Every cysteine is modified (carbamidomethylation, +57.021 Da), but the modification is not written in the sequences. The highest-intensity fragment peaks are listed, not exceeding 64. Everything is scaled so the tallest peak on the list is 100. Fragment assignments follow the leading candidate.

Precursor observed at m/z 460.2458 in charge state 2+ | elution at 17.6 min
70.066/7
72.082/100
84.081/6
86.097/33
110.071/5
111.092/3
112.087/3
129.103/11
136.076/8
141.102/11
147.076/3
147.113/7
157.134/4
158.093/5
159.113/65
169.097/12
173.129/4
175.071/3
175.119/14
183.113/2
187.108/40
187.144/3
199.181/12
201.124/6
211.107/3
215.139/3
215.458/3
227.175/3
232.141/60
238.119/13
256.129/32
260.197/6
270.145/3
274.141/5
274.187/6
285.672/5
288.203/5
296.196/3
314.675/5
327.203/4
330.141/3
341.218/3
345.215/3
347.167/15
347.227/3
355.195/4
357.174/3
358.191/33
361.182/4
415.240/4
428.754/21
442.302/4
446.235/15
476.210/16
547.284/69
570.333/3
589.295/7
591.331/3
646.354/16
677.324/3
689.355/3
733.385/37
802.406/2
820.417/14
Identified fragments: 175.119 is y1, 232.141 is y2, 347.167 is y3, 446.235 is y4, 547.284 is y5, 646.354 is y6, 733.385 is y7, 820.417 is y8, 187.108 is b2, 274.141 is b3, 158.093 is y1-NH3, 330.141 is y3-NH3, 314.675 is y6-H2O²⁺, 358.191 is y7-H2O²⁺, 802.406 is y8-H2O, 169.097 is b2-H2O, 256.129 is b3-H2O, 355.195 is b4-H2O, 159.113 is a2, 147.076 is int. SS-CO, 173.129 is int. VT-CO, 175.071 is int. SS, 183.113 is int. VT-H2O, 201.124 is int. VT, 72.082 is immonium V, 112.087 is immonium R-NH3
Peptide call: VSSVTVDGR
Posterior probability: 99%
Next best: none in contention
Cleavages seen: 8 of 8 | Neutral mass: 918.477 Da | Residues whose order the peaks leave open: none

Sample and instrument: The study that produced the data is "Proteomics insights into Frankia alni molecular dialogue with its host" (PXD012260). In terms of species, the sample is from Frankia alni ACN14a. Recorded for this sample: strain: ACN14a. Enzymatic digestion was performed using trypsin. Recorded on Q Exactive.